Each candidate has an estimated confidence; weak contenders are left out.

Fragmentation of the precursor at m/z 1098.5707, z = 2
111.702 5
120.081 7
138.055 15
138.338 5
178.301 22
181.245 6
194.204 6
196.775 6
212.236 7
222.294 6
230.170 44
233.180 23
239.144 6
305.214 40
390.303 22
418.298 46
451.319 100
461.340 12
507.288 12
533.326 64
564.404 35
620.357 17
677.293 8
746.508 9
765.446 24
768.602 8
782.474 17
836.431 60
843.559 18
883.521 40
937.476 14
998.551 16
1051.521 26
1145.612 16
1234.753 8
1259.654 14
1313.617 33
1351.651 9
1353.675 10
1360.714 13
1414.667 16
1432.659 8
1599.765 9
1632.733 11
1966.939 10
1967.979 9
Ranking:
* (+304.21)-LDSTDTNFDTW(+31.99)IK(+304.21): highly likely, 90%
Elemental formula: C85[13C]14H152N18[15N]4O33
Error: +1.1 ppm
Cleavages seen: 11 of 12
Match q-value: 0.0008
From protein: Protein SGT1 homolog (Sugt1, Q9CX34)
Taxon: Mus musculus
Precursor neutral mass: 2195.127 Da
Residues the ladder does not order: T4-D5
Peak assignments:
  451.319 y1
  564.404 y2
  782.474 y3
  883.521 y4
  998.551 y5
  1145.612 y6
  1259.654 y7
  1360.714 y8
  418.298 b1
  533.326 b2
  620.357 b3
  836.431 b5
  937.476 b6
  1051.521 b7
  1313.617 b9
  1414.667 b10
  1632.733 b11
  765.446 y3-NH3
  390.303 a1
  120.081 imm. F
  305.214 cleaved tag

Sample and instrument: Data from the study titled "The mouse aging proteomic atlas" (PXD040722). Sampled organism(s): Mus musculus. Conditions of this sample: strain: C57BL/6J; genotype: wild type; mixed in run: ages 6, 15, 24 and 30 months. Digested with trypsin. Acquisition instrument: Orbitrap Fusion Lumos.